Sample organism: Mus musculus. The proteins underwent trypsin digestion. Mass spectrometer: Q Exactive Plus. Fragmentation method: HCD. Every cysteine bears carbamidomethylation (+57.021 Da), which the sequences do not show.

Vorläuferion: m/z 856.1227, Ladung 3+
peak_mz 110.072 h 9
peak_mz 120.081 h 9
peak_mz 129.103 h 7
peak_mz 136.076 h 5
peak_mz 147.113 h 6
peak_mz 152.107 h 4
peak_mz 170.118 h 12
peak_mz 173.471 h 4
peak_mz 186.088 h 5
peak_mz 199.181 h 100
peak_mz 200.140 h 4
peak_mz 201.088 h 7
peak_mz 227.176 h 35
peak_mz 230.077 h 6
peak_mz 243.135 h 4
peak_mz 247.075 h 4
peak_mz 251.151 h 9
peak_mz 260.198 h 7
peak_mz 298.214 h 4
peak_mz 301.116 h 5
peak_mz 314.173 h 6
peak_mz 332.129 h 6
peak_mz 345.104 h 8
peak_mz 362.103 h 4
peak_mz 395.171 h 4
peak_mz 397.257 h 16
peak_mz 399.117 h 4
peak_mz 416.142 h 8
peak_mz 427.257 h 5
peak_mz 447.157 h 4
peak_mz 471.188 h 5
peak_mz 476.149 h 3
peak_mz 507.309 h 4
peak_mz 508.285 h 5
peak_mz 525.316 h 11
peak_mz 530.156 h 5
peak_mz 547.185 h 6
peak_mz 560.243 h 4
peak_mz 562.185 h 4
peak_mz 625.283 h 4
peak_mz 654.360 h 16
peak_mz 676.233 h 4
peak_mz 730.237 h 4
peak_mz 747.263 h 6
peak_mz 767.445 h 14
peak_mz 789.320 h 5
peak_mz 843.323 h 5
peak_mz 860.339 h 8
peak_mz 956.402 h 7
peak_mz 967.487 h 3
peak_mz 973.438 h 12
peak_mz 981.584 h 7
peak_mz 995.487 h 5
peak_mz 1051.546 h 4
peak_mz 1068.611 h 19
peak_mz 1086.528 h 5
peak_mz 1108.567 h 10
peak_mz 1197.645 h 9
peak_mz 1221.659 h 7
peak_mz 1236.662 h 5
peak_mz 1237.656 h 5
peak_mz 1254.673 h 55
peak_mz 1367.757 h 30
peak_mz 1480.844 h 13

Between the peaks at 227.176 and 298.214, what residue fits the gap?
The step is 71.038; alanine (A) has residue mass 71.037 and matches it.

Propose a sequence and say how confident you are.
LIANDDMAELLLGESK[hydroxyisobutyryl]LEQHLK, probability 90%

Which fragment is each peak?
147.113 y1 | 260.198 y2 | 397.257 y3 | 525.316 y4 | 654.360 y5 | 767.445 y6 | 981.584 y7 | 1068.611 y8 | 1197.645 y9 | 1254.673 y10 | 1367.757 y11 | 1480.844 y12 | 227.176 b2 | 298.214 b3 | 973.438 b9 | 1086.528 b10 | 129.103 y1-H2O | 507.309 y4-H2O | 508.285 y4-NH3 | 1236.662 y10-H2O | 1237.656 y10-NH3 | 625.283 b6-NH3 | 956.402 b9-NH3 | 199.181 a2 | 186.088 internal AN | 201.088 internal AE | 230.077 internal ND | 243.135 internal EL | 247.075 internal DM | 251.151 internal HL | 301.116 internal AND | 314.173 internal AEL | 332.129 internal MAE | 345.104 internal NDD | 362.103 internal DDM | 395.171 internal EQH | 416.142 internal ANDD | 427.257 internal AELL | 447.157 internal DMAE | 476.149 internal NDDM | 110.072 immonium H

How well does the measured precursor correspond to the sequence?
Expected m/z 856.1193; deviation +4.0 ppm.

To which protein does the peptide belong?
Tetratricopeptide repeat protein 7B (Ttc7b, E9Q6P5), residues 37 to 58.

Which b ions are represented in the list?
b2, b3, b9 and b10.

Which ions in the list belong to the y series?
y1, y2, y3, y4, y5, y6, y7, y8, y9, y10, y11 and y12.